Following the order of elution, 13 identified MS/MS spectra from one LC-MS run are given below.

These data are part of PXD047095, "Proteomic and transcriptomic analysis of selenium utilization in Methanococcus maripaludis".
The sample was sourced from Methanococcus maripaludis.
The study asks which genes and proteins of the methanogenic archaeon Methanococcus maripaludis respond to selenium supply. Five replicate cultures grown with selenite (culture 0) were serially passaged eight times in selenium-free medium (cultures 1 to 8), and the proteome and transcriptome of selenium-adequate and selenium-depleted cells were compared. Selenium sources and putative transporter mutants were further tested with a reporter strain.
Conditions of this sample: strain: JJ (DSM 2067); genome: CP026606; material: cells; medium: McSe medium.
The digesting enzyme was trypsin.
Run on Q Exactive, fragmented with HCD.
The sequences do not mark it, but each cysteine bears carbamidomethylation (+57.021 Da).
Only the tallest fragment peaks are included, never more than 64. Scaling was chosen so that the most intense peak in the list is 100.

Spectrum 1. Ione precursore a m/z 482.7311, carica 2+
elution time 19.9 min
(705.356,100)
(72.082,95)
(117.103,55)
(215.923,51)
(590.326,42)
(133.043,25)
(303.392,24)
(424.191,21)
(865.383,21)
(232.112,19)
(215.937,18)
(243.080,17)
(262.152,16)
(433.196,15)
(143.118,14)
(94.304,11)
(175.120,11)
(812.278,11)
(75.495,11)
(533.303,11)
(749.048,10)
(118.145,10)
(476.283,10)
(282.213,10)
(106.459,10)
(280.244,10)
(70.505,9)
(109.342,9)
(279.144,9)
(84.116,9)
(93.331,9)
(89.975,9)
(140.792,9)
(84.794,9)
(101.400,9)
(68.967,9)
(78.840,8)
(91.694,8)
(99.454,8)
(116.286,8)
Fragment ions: 175.120 (y1+), 262.152 (y2+), 476.283 (y4+), 533.303 (y5+), 590.326 (y6+), 705.356 (y7+), 865.383 (y8+), 433.196 (y8++), 424.191 (y8-H2O++), 232.112 (a2+), 72.082 (imm(V)), 133.043 (imm(C(cam)))
Proposed sequence: VCDGGTISR (0.99)
Calculated monoisotopic mass: 963.4444 Da

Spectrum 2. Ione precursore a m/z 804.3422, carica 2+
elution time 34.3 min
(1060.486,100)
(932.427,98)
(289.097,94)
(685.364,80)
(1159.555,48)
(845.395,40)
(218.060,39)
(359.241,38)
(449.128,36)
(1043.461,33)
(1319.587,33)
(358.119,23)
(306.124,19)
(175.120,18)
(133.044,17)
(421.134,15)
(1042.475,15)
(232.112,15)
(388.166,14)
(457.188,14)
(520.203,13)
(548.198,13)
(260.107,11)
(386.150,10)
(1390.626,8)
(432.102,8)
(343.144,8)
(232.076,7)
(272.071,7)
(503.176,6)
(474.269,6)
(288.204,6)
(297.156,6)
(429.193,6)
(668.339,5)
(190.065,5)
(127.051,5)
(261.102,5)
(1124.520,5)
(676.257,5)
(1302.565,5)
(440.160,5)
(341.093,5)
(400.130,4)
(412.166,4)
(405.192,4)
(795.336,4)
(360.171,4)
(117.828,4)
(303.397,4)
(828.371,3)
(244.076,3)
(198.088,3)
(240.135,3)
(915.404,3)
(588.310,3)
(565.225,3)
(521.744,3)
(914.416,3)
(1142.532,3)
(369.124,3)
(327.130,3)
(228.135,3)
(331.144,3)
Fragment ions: 175.120 (y1+), 288.204 (y2+), 359.241 (y3+), 474.269 (y4+), 588.310 (y5+), 685.364 (y6+), 845.395 (y7+), 932.427 (y8+), 1060.486 (y9+), 1159.555 (y10+), 1319.587 (y11+), 1390.626 (y12+), 218.060 (b2+), 289.097 (b3+), 449.128 (b4+), 548.198 (b5+), 676.257 (b6+), 668.339 (y6-NH3+), 828.371 (y7-NH3+), 914.416 (y8-H2O+), 915.404 (y8-NH3+), 1042.475 (y9-H2O+), 1043.461 (y9-NH3+), 521.744 (y9-H2O++), 1142.532 (y10-NH3+), 1302.565 (y11-NH3+), 133.044 (a1+), 190.065 (a2+), 261.102 (a3+), 421.134 (a4+), 520.203 (a5+), 795.336 (precursor-H2O++), 228.135 (internal VQ), 232.076 (internal AC), 232.112 (internal CV-CO), 260.107 (internal CV), 327.130 (internal PND), 331.144 (internal ACV), 388.166 (internal CVQ)
Proposed sequence: CGACVQSCPNDALR (0.99)
Calculated monoisotopic mass: 1606.6650 Da

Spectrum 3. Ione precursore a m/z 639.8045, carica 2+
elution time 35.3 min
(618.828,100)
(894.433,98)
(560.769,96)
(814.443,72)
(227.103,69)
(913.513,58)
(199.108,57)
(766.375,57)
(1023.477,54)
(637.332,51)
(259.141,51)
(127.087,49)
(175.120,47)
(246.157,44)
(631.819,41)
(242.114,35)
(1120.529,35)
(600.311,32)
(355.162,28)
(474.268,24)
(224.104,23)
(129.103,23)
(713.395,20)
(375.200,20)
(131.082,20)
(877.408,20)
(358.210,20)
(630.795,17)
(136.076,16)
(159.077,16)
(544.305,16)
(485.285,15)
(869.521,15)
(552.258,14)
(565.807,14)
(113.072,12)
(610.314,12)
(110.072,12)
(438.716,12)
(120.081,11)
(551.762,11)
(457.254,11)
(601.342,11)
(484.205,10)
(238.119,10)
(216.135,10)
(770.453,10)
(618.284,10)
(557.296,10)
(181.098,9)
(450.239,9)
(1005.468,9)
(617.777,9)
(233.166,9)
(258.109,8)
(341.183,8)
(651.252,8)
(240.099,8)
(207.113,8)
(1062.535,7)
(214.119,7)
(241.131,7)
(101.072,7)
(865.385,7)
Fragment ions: 175.120 (y1+), 246.157 (y2+), 375.200 (y3+), 474.268 (y4+), 637.332 (y5+), 766.375 (y6+), 894.433 (y7+), 1023.477 (y8+), 1120.529 (y9+), 560.769 (y9++), 159.077 (b2+), 877.408 (y7-NH3+), 438.716 (y7-H2O++), 1005.468 (y8-H2O+), 551.762 (y9-H2O++), 552.258 (y9-NH3++), 238.119 (b3-H2O+), 131.082 (a2+), 630.795 (precursor-H2O++), 181.098 (internal TP-H2O), 199.108 (internal TP), 227.103 (internal PE), 240.099 (internal EQ-H2O), 258.109 (internal EQ), 355.162 (internal PEQ), 484.205 (internal PEQE), 101.072 (imm(Q)), 136.076 (imm(Y))
Proposed sequence: GTPEQEYVEAR (0.99)
Calculated monoisotopic mass: 1277.5888 Da

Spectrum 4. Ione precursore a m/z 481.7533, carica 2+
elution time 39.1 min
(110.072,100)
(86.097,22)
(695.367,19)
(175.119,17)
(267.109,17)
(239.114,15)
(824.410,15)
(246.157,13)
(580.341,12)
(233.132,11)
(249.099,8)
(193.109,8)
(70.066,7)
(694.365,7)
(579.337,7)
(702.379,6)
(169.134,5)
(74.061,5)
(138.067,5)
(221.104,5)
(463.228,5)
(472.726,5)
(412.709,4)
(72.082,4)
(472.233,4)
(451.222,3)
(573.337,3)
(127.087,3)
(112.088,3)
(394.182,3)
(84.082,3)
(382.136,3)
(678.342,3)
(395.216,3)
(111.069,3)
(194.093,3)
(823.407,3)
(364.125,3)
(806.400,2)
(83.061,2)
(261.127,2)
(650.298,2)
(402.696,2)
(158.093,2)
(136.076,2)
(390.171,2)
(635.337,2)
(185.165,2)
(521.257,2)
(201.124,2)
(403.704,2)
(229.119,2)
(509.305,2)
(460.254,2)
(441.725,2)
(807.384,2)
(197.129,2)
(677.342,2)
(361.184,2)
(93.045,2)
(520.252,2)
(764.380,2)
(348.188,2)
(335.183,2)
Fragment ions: 175.119 (y1+), 246.157 (y2+), 361.184 (y3+), 460.254 (y4+), 573.337 (y5+), 702.379 (y6+), 261.127 (b2+), 390.171 (b3+), 158.093 (y1-NH3+), 197.129 (b2-CH4SO+), 233.132 (a2+), 72.082 (imm(V)), 86.097 (imm(L/I)), 112.088 (imm(R-NH3))
Proposed sequence: M(ox)IEIVDAR (0.99)
Calculated monoisotopic mass: 961.4903 Da | Organism: Methanococcus maripaludis

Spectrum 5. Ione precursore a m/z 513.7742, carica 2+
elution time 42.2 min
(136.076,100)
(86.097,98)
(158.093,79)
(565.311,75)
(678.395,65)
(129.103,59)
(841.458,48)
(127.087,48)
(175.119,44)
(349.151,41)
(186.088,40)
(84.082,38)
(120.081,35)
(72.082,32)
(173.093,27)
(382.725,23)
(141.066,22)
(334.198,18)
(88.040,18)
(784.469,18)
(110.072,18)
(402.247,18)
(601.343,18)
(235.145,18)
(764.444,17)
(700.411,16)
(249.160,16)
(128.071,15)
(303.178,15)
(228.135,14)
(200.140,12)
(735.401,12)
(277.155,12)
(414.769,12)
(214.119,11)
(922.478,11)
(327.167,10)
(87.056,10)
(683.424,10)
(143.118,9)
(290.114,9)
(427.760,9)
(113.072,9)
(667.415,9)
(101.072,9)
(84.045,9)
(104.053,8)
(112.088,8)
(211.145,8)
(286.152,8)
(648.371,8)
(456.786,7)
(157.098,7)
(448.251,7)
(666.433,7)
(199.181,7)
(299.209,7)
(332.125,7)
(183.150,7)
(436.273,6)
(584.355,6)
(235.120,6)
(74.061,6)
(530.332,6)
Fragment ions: 175.119 (y1+), 303.178 (y3+), 402.247 (y4+), 565.311 (y5+), 678.395 (y6+), 841.458 (y7+), 186.088 (b2+), 349.151 (b3+), 286.152 (y3-NH3+), 332.125 (b3-NH3+), 87.056 (a1+), 158.093 (a2+), 129.103 (internal VG-CO), 157.098 (internal VG), 228.135 (internal VGA), 249.160 (internal YI-CO), 277.155 (internal YI), 72.082 (imm(V)), 86.097 (imm(L/I)), 112.088 (imm(R-NH3)), 136.076 (imm(Y))
Proposed sequence: NAYIYVGAR (0.99)
Calculated monoisotopic mass: 1025.5294 Da | Organism: Methanococcus maripaludis

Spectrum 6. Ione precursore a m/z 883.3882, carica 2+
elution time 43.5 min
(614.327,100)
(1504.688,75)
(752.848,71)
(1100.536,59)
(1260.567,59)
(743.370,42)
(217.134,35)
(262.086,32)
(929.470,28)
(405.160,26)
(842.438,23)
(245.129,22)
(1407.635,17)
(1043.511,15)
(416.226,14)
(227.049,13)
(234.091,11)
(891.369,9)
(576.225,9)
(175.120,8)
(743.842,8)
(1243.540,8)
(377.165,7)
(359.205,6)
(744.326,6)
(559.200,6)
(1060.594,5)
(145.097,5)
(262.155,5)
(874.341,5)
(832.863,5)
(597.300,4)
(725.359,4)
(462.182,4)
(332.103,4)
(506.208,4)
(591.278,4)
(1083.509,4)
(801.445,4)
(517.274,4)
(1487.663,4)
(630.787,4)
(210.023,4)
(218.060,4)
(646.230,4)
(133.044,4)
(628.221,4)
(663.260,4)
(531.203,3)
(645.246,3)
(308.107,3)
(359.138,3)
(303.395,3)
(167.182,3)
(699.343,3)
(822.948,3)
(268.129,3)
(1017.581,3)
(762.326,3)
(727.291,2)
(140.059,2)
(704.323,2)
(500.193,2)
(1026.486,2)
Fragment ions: 175.120 (y1+), 359.205 (y3+), 416.226 (y4+), 517.274 (y5+), 614.327 (y6+), 743.370 (y7+), 842.438 (y8+), 929.470 (y9+), 1043.511 (y10+), 1100.536 (y11+), 1260.567 (y12+), 630.787 (y12++), 1407.635 (y13+), 704.323 (y13++), 1504.688 (y14+), 752.848 (y14++), 832.863 (y15++), 262.086 (b2+), 359.138 (b3+), 506.208 (b4+), 597.300 (y6-NH3+), 725.359 (y7-H2O+), 1026.486 (y10-NH3+), 1083.509 (y11-NH3+), 1243.540 (y12-NH3+), 1487.663 (y14-NH3+), 743.842 (y14-H2O++), 234.091 (a2+), 217.134 (internal PF-CO), 218.060 (internal CG), 245.129 (internal PF), 308.107 (internal FC), 332.103 (internal CGN), 405.160 (internal CPF), 462.182 (internal PFCG), 576.225 (internal PFCGN), 663.260 (internal PFCGNS), 133.044 (imm(C(cam)))
Proposed sequence: TCPFCGNSVEPTGPSR (0.99)
Calculated monoisotopic mass: 1764.7560 Da | Organism: Methanococcus maripaludis

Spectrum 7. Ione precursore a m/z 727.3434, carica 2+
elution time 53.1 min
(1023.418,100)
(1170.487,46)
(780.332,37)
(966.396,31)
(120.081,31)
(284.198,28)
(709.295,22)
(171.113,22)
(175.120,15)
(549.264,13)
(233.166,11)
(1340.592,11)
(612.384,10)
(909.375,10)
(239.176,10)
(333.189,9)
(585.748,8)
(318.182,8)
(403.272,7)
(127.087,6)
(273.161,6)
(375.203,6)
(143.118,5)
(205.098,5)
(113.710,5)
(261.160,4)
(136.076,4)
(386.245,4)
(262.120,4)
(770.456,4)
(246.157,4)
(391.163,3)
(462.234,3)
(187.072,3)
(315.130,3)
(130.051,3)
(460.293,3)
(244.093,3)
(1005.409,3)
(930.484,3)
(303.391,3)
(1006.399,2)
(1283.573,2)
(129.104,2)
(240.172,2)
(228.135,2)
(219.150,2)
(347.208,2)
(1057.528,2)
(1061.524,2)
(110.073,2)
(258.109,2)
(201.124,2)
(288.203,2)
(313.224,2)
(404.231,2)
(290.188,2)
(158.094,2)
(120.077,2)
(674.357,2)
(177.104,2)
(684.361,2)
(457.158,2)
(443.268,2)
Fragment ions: 175.120 (y1+), 246.157 (y2+), 333.189 (y3+), 462.234 (y4+), 549.264 (y5+), 709.295 (y6+), 780.332 (y7+), 909.375 (y8+), 966.396 (y9+), 1023.418 (y10+), 1170.487 (y11+), 585.748 (y11++), 1283.573 (y12+), 1340.592 (y13+), 171.113 (b2+), 284.198 (b3+), 674.357 (b7+), 158.094 (y1-NH3+), 1005.409 (y10-H2O+), 1006.399 (y10-NH3+), 143.118 (a2+), 177.104 (internal FG-CO), 187.072 (internal GE), 205.098 (internal FG), 233.166 (internal LF-CO), 244.093 (internal GGE), 258.109 (internal GEA), 261.160 (internal LF), 262.120 (internal FGG), 315.130 (internal GGEA), 318.182 (internal GLF), 375.203 (internal GLFG), 391.163 (internal FGGE), 120.081 (imm(F))
Proposed sequence: IGLFGGEACSESAR (0.99)
Calculated monoisotopic mass: 1452.6667 Da

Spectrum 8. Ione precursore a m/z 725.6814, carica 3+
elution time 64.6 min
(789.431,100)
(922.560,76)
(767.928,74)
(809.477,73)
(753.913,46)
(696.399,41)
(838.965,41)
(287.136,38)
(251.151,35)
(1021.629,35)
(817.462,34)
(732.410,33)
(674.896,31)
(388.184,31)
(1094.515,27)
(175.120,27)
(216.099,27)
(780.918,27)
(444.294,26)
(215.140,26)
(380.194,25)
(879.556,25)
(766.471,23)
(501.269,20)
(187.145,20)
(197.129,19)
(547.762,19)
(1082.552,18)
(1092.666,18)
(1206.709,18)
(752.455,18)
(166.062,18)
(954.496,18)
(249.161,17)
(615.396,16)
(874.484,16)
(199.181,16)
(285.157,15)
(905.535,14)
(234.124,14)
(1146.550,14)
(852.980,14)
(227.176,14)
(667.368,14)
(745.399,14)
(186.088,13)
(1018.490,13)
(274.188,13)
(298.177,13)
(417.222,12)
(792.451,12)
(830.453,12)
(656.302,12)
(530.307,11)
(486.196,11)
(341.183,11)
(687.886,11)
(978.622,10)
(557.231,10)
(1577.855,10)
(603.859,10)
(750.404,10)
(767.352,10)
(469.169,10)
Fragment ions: 175.120 (y1+), 417.222 (y3+), 530.307 (y4+), 667.368 (y5+), 1018.490 (y8+), 1146.550 (y9+), 251.151 (b2+), 380.194 (b3+), 767.352 (b6+), 750.404 (y6-CH4SO+), 954.496 (y8-CH4SO+), 1082.552 (y9-CH4SO+)
Proposed sequence: IHEICNYVQGFM(ox)HLNQR (0.90)
Calculated monoisotopic mass: 2174.0150 Da | Organism: Methanococcus maripaludis

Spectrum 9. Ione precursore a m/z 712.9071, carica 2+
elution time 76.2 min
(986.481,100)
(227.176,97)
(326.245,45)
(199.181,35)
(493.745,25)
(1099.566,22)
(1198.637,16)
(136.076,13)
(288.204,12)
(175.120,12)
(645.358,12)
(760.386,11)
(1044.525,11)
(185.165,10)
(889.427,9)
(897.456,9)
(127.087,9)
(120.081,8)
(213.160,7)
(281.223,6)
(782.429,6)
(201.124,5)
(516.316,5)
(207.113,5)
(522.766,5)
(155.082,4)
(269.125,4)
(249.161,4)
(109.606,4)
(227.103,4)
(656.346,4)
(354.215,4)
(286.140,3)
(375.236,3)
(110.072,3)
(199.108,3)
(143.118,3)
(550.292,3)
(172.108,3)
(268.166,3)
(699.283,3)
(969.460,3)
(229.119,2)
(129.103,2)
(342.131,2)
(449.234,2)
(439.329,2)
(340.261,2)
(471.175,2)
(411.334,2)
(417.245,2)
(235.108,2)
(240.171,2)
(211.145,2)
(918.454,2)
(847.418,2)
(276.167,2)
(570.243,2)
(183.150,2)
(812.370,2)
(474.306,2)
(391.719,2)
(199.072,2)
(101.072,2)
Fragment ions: 175.120 (y1+), 288.204 (y2+), 417.245 (y3+), 516.316 (y4+), 645.358 (y5+), 760.386 (y6+), 889.427 (y7+), 986.481 (y8+), 493.745 (y8++), 1099.566 (y9+), 550.292 (y9++), 1198.637 (y10+), 227.176 (b2+), 326.245 (b3+), 439.329 (b4+), 969.460 (y8-NH3+), 199.181 (a2+), 411.334 (a4+), 183.150 (internal LP-CO), 185.165 (internal LV-CO), 199.108 (internal PE-CO), 201.124 (internal EV-CO), 211.145 (internal LP), 213.160 (internal LV), 227.103 (internal PE), 229.119 (internal EV), 342.131 (internal PED), 471.175 (internal PEDE), 570.243 (internal PEDEV), 699.283 (internal PEDEVE)
Proposed sequence: LLVLPEDEVEIR (0.99)
Calculated monoisotopic mass: 1423.7922 Da | Organism: Methanococcus maripaludis

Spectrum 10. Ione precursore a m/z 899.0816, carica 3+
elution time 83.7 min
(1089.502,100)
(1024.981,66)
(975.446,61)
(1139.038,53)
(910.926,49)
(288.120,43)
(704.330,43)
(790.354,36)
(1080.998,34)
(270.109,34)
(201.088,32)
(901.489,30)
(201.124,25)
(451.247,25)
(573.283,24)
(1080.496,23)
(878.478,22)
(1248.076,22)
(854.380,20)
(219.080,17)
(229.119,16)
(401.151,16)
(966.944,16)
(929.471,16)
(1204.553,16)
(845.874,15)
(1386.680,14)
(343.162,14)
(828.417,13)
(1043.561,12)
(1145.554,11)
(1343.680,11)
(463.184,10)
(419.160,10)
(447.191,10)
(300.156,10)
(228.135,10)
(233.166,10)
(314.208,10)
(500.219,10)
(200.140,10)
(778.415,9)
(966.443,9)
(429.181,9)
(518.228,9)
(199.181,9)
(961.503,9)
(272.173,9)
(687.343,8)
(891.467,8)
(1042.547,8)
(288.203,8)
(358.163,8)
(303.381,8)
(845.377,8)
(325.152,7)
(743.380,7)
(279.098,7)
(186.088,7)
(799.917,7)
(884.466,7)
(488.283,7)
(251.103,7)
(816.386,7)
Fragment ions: 488.283 (y4+), 901.489 (y7+), 451.247 (y7++), 1145.554 (y9+), 573.283 (y9++), 704.330 (y11++), 790.354 (y13++), 854.380 (y14++), 910.926 (y15++), 975.446 (y16++), 1024.981 (y17++), 1089.502 (y18++), 1139.038 (y19++), 1204.553 (y20++), 1248.076 (y21++), 201.088 (b2+), 288.120 (b3+), 419.160 (b4+), 518.228 (b5+), 884.466 (y7-NH3+), 845.377 (y14-H2O++), 845.874 (y14-NH3++), 966.443 (y16-H2O++), 1080.496 (y18-H2O++), 1080.998 (y18-NH3++), 270.109 (b3-H2O+), 401.151 (b4-H2O+), 500.219 (b5-H2O+), 186.088 (internal QG), 201.124 (internal VE-CO), 219.080 (internal SM), 229.119 (internal VE), 358.163 (internal EVE), 447.191 (internal ESMV), 966.944 (y16-H2O++ 13C)
Proposed sequence: AESMVEVEIQGDFDEDQRELAER (0.99)
Calculated monoisotopic mass: 2694.2079 Da

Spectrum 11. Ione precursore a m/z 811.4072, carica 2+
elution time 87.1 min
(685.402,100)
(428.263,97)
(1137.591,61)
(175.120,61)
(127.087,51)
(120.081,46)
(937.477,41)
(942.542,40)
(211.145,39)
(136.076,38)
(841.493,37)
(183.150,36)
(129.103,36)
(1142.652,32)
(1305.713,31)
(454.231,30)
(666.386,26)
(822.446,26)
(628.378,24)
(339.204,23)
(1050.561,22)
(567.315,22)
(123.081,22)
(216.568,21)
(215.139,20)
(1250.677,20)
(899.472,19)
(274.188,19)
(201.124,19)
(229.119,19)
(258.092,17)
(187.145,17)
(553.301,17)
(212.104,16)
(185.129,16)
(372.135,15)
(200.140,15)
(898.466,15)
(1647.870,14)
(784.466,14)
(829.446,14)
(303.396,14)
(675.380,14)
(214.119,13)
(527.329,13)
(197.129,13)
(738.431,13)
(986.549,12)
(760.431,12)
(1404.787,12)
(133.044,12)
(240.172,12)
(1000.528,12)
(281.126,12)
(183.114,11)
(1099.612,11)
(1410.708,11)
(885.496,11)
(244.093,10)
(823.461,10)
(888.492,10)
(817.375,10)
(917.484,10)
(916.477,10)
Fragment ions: 175.120 (y1+), 675.380 (y7+), 822.446 (y8+), 937.477 (y9+), 1050.561 (y10+), 1137.591 (y11+), 1250.677 (y12+), 1410.708 (y13+), 212.104 (b2+), 372.135 (b3+), 120.081 (imm(F)), 133.044 (imm(C(cam)))
Proposed sequence: NPCISIDFGTTLAGR (0.99)
Calculated monoisotopic mass: 1620.7930 Da

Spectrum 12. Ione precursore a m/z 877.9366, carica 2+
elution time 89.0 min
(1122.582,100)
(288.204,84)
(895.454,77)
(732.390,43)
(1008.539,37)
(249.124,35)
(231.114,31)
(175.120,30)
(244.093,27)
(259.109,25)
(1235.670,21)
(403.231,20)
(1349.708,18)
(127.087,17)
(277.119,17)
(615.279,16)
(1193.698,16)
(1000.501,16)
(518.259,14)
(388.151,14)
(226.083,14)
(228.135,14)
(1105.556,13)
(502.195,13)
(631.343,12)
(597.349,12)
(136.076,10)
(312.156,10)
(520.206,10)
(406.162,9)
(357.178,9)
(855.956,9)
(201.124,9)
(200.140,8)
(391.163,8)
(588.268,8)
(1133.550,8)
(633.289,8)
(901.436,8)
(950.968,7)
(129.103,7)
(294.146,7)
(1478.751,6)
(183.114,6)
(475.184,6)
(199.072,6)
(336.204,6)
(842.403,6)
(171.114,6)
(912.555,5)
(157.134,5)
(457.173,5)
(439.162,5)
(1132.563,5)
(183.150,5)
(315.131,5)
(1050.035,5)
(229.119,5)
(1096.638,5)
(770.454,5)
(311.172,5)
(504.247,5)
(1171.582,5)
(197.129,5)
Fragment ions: 175.120 (y1+), 288.204 (y2+), 403.231 (y3+), 518.259 (y4+), 631.343 (y5+), 732.390 (y6+), 895.454 (y7+), 1008.539 (y8+), 1122.582 (y9+), 1235.670 (y10+), 1349.708 (y11+), 1478.751 (y12+), 277.119 (b2+), 406.162 (b3+), 520.206 (b4+), 633.289 (b5+), 1105.556 (y9-NH3+), 259.109 (b2-H2O+), 388.151 (b3-H2O+), 502.195 (b4-H2O+), 615.279 (b5-H2O+), 842.403 (b7-H2O+), 249.124 (a2+), 200.140 (internal NI-CO), 201.124 (internal ID-CO), 226.083 (internal EN-H2O), 228.135 (internal NI), 229.119 (internal ID), 244.093 (internal EN), 357.178 (internal ENI), 391.163 (internal FEN), 504.247 (internal FENI), 136.076 (imm(Y))
Proposed sequence: EFENINLYTIDDLR (0.99)
Calculated monoisotopic mass: 1753.8523 Da | Organism: Methanococcus maripaludis

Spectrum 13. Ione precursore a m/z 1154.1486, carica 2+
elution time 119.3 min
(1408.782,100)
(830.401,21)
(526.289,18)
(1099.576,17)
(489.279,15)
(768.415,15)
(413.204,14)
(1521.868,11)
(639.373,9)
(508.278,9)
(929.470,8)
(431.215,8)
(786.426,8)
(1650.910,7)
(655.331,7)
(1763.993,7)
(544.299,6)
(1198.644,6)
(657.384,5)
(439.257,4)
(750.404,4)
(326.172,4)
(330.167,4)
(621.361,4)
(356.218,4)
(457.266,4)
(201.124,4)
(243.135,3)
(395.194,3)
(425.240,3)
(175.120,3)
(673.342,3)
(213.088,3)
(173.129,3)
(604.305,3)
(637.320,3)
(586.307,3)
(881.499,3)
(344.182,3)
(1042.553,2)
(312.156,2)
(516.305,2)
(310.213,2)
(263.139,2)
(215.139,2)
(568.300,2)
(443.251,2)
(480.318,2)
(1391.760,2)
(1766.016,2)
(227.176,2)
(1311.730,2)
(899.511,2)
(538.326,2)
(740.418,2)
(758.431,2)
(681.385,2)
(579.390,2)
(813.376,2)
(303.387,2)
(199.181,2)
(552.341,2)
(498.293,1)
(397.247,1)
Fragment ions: 175.120 (y1+), 489.279 (y4+), 604.305 (y5+), 830.401 (y7+), 929.470 (y8+), 1042.553 (y9+), 1099.576 (y10+), 1198.644 (y11+), 1311.730 (y12+), 1408.782 (y13+), 1521.868 (y14+), 1650.910 (y15+), 1763.993 (y16+), 201.124 (b2+), 330.167 (b3+), 431.215 (b4+), 544.299 (b5+), 657.384 (b6+), 786.426 (b7+), 899.511 (b8+), 813.376 (y7-NH3+), 1391.760 (y13-NH3+), 312.156 (b3-H2O+), 413.204 (b4-H2O+), 526.289 (b5-H2O+), 639.373 (b6-H2O+), 768.415 (b7-H2O+), 881.499 (b8-H2O+), 173.129 (a2+), 516.305 (a5+), 758.431 (a7+), 199.181 (internal IL-CO), 215.139 (internal TI), 227.176 (internal IL), 243.135 (internal IE), 310.213 (internal PIV), 326.172 (internal VPE), 344.182 (internal IET), 356.218 (internal ILE), 439.257 (internal IVPE), 457.266 (internal IETI), 480.318 (internal PIVGI), 579.390 (internal PIVGIV)
Proposed sequence: SIETILEIPIVGIVPEDTNVR (0.99)
Calculated monoisotopic mass: 2306.2733 Da